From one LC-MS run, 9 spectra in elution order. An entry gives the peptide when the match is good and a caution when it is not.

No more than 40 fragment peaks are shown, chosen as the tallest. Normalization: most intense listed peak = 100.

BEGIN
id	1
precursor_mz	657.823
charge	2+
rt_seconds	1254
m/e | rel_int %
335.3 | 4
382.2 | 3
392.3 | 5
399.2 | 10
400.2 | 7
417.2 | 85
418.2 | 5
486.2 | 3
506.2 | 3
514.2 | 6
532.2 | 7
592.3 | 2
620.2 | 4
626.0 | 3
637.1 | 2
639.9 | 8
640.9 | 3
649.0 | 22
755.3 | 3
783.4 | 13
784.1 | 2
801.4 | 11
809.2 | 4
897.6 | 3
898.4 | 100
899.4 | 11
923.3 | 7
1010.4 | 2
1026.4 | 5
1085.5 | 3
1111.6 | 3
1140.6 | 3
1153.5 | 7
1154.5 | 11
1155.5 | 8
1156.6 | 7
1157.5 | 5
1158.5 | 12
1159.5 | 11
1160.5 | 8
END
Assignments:
y3: 417.2
y4: 532.2
y7: 809.2
y9: 923.3
b1: 392.3
b3: 506.2
b5: 620.2
b6: 783.4
b7: 898.4
b8: 1026.4
b9: 1140.6
y3-H2O: 399.2
y4-H2O: 514.2
a5: 592.3
a6: 755.3
parent-H2O++: 649.0
y3 iso1: 418.2
b7 iso1: 899.4
Assignment: (tmtpro)-SGGGGYN(deam)QNR (0.98)
Theoretical neutral mass: 1313.6285 Da | Cleavages seen: 7 of 9 | Species: Rattus norvegicus | Measured neutral mass: 1313.631 Da | Order taken from the database: none

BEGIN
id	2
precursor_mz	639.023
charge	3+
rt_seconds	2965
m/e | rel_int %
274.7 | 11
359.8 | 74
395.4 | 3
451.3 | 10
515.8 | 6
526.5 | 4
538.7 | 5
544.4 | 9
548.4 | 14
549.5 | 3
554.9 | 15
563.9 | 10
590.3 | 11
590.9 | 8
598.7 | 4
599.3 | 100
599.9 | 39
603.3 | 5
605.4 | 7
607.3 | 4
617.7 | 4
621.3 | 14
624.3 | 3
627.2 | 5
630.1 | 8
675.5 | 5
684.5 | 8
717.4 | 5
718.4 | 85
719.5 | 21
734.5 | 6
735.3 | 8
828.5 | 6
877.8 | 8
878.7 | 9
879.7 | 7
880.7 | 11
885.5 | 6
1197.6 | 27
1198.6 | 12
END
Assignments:
y1: 451.3
y2: 548.4
y2++: 274.7
y3: 605.4
y4: 718.4
y4++: 359.8
y5++: 395.4
y8++: 515.8
y9++: 544.4
b4: 603.3
b7: 885.5
b10++: 563.9
b11: 1197.6
b11++: 599.3
b13++: 684.5
b9-H2O++: 526.5
b10-H2O++: 554.9
b11-H2O++: 590.3
b13-H2O++: 675.5
y2 iso1: 549.5
y4 iso1: 719.5
b11 iso1: 1198.6
Assignment: (tmtpro)-GPSGPQGPSGAP(ox)GPK(tmtpro) (0.75)
Measured neutral mass: 1914.047 Da

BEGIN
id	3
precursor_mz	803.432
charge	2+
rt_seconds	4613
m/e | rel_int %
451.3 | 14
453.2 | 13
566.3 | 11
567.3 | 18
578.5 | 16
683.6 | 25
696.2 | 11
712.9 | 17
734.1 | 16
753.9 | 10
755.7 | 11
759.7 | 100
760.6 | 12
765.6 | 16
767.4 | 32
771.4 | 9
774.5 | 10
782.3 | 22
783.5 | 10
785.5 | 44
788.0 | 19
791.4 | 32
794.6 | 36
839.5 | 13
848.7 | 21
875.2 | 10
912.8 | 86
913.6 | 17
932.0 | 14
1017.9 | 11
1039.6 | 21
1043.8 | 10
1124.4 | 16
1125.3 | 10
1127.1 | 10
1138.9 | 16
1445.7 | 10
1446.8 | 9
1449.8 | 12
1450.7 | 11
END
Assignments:
y1: 451.3
y4: 839.5
y6: 1039.6
b2: 567.3
b4: 767.4
parent-H2O++: 794.6
Assignment: (tmtpro)-FDSIC(cam)NNK(tmtpro) (0.35)
Measured neutral mass: 1604.849 Da

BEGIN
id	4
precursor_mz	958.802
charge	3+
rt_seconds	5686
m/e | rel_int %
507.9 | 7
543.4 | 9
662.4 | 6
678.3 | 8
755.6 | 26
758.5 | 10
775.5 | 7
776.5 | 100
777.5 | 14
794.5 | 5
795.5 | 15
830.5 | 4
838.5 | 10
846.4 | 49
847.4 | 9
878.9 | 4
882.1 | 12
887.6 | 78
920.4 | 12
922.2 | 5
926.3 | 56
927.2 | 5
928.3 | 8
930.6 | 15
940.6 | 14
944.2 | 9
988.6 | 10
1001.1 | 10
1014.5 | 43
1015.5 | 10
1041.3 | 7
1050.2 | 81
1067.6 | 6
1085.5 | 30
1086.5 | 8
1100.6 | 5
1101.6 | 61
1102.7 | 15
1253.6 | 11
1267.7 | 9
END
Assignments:
y6: 678.3
y8: 846.4
y10: 1014.5
y10++: 507.9
y11: 1085.5
y11++: 543.4
y15++: 755.6
y17++: 887.6
y18++: 944.2
b5: 776.5
b7: 988.6
b8: 1101.6
y11-H2O: 1067.6
y17-H3PO4++: 838.5
y20-H3PO4++: 1001.1
b5-H2O: 758.5
b10-H3PO4: 1267.7
b15-H3PO4++: 882.1
b16-H3PO4++: 930.6
y20++ or b19-H3PO4++: 1050.2
parent-H3PO4+++: 926.3
b5 iso1: 777.5
y8 iso1: 847.4
y10 iso1: 1015.5
y11 iso1: 1086.5
b8 iso1: 1102.7
Assignment: (tmtpro)-AAETVPDLPS(ph)PPTEAPAPASNTSNR (0.75); (tmtpro)-AAETVPDLPSPPT(ph)EAPAPASNTSNR (0.10)
Localization is not certain.
Species: Rattus norvegicus | Measured neutral mass: 2873.384 Da

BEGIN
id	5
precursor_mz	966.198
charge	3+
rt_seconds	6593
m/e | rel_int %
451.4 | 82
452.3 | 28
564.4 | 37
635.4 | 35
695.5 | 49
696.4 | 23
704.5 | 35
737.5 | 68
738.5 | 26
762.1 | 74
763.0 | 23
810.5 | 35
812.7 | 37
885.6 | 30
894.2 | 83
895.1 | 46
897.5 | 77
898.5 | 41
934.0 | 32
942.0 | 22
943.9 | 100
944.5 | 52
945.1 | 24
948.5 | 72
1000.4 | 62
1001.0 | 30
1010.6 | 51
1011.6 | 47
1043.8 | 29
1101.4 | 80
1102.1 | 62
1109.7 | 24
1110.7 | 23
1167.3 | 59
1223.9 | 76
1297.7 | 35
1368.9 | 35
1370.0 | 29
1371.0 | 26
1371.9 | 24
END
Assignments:
y1: 451.4
y2: 564.4
y3: 695.5
y4: 810.5
y5: 897.5
y6: 1010.6
y7: 1109.7
b1: 737.5
b7++: 704.5
b8++: 762.1
b9++: 812.7
b10++: 894.2
b11++: 943.9
b12++: 1000.4
b13++: 1043.8
b14++: 1101.4
y1 iso1: 452.3
y3 iso1: 696.4
b1 iso1: 738.5
y5 iso1: 898.5
Assignment: (tmtpro)-K(tmtpro)PGQSWDDTYVLSDMLK(tmtpro) picked at isotope +1 (0.95)
Theoretical neutral mass: 2894.5670 Da | Cleavages seen: 11 of 16 | Species: Rattus norvegicus | Measured neutral mass: 2895.572 Da (M+1 peak) | Order taken from the database: P2-D7

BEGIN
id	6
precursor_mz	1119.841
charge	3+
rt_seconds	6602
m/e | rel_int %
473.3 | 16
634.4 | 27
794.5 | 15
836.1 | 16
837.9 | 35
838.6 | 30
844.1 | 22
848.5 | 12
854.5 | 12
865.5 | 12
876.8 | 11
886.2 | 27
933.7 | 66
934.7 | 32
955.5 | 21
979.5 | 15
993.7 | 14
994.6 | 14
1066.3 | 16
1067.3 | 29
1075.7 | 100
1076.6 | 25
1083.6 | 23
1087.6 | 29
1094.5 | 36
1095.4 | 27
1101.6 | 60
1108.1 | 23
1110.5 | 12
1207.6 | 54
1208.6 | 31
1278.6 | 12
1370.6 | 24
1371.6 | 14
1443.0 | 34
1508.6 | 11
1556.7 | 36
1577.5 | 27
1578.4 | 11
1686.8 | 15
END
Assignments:
y4: 473.3
y7: 865.5
y8: 979.5
y9: 1094.5
y11: 1278.6
y14++: 836.1
b3: 634.4
b9: 1370.6
b11++: 794.5
b12: 1686.8
b12++: 844.1
b22++: 1443.0
y15-NH3++ or y15-H2O++: 876.8
y18++ or b16++: 1075.7
y10 or b8: 1207.6
y9 iso1: 1095.4
b9 iso1: 1371.6
Assignment: (tmtpro)-TLDPDDM(ox)VYC(cam)GVYDNALDNDNYNLAR picked at isotope +1 (0.65); (tmtpro)-TLDPDDM(ox)VYC(cam)GVYDN(deam)ALDNDNYNLAR (0.10); (tmtpro)-TLDP(ox)DDMVYC(cam)GVYDNALDNDNYNLAR picked at isotope +1 (0.10)
Species: Rattus norvegicus | Measured neutral mass: 3356.501 Da (M+1 peak)

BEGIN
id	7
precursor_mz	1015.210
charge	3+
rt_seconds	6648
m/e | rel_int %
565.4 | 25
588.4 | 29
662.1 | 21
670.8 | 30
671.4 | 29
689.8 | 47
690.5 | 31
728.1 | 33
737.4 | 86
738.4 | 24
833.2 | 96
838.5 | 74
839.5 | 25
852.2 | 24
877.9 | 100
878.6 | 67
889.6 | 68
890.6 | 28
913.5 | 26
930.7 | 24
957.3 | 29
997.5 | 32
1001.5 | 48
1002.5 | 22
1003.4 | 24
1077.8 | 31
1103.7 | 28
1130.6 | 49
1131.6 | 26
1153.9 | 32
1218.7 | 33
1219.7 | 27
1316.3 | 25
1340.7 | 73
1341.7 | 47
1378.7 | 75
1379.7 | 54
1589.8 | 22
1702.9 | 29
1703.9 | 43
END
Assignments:
y2: 565.4
y4: 737.4
y5: 838.5
y6: 1001.5
y7: 1130.6
y9: 1340.7
y9++: 670.8
y10++: 728.1
y12++: 833.2
y16++: 1077.8
b3: 588.4
b6: 889.6
b9: 1218.7
b10: 1378.7
b13: 1702.9
b13++: 852.2
b15++: 957.3
b18++: 1153.9
y5 iso1: 839.5
b6 iso1: 890.6
y6 iso1: 1002.5
y7 iso1: 1131.6
b9 iso1: 1219.7
y9 iso1: 1341.7
b10 iso1: 1379.7
Assignment: (tmtpro)-LGISTIQSNC(cam)PLNPIEYTGDNK(tmtpro) picked at isotope +1 (0.95)
Theoretical neutral mass: 3041.5989 Da | Cleavages seen: 11 of 21 | Species: Rattus norvegicus | Measured neutral mass: 3042.608 Da (M+1 peak) | Order taken from the database: L1-I3, S4-I6, Q7-N9, P11-L12, P14-I15, G19-D20, N21-K22

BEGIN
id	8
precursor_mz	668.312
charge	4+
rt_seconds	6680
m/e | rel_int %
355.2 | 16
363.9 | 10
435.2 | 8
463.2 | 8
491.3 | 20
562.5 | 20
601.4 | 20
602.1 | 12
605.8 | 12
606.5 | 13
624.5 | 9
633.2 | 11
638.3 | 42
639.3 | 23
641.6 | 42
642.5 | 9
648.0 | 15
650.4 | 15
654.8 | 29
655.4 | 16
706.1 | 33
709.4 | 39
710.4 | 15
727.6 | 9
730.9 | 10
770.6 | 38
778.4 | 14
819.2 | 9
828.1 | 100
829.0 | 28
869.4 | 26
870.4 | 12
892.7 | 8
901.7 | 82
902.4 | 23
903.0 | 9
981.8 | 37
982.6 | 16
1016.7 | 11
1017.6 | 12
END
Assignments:
y9++: 562.5
y10++: 605.8
y11++: 641.6
y12++: 706.1
y13++: 770.6
y14++: 828.1
y15++: 901.7
y15+++: 601.4
y16++: 981.8
y16+++: 654.8
y18+++: 727.6
b2: 491.3
b3: 638.3
b4: 709.4
b5: 869.4
b10++: 730.9
y7-NH3: 902.4
b6 or y17++: 1016.7
b3 iso1: 639.3
b4 iso1: 710.4
b5 iso1: 870.4
Assignment: (tmtpro)-N(deam)AFAC(cam)FDEEASGFIHEDHLR (0.95)
Theoretical neutral mass: 2669.2141 Da | Cleavages seen: 10 of 19 | Species: Rattus norvegicus | Measured neutral mass: 2669.219 Da | Order taken from the database: N1-A2, G12-R20

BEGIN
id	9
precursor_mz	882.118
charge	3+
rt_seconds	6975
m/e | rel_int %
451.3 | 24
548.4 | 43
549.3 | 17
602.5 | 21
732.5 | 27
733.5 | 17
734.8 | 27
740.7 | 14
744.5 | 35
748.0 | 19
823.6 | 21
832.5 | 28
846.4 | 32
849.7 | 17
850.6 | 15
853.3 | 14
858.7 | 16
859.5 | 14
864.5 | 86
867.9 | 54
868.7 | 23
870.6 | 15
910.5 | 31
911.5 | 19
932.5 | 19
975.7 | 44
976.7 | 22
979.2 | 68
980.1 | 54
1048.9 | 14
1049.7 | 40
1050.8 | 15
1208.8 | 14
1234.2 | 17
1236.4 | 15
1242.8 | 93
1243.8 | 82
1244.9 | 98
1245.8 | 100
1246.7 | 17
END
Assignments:
y1: 451.3
y5: 910.5
y15++: 1048.9
b3: 548.4
b10++: 732.5
b12++: 832.5
b13++: 867.9
b12-H2O++: 823.6
b3 iso1: 549.3
y5 iso1: 911.5
Assignment: (tmtpro)-GADC(cam)C(cam)VLVFDVTAPNTFK(tmtpro) with a sodium ion in place of a proton (+21.982 Da) (unlocalised) (0.40)
Measured neutral mass: 2643.332 Da

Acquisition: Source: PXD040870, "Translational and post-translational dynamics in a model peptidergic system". The sample was sourced from Rattus norvegicus. The sample: strain: Sprague Dawley; material: supraoptic nucleus (neuronal cell bodies); group: treatments mixed within TMT plex: control and 48 h water deprivation; fraction: 13. Digestion enzyme: trypsin. The peptide ions were fragmented by CID; the mass spectrometer was Orbitrap Fusion Lumos. Fragment tolerance: 0.5 m/z.